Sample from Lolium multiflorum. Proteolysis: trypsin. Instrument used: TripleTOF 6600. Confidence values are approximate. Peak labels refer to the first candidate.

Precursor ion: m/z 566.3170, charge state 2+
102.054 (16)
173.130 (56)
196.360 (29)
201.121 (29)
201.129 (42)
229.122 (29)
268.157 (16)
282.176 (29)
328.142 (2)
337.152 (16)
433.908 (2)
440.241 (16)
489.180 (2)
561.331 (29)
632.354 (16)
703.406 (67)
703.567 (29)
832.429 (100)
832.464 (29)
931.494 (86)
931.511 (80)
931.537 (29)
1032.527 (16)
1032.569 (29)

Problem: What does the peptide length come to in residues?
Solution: Residues: 11.

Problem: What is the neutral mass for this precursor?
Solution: 1130.619 Da = 2 × (m/z − 1.00728).

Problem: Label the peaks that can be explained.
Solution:
832.429,y8
931.511,y9
703.406,y7
173.130,a2
201.121,b2
229.122,internal-VE
282.176,b3-H2O
561.331,y5
1032.569,y10
102.054,immonium E
632.354,y6

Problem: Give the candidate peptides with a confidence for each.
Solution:
- VTVEAAEATLK (99%)

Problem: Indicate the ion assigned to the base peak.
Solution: m/z 832.429 represents y8, namely the last 8 residues (EAAEATLK), charge 1+.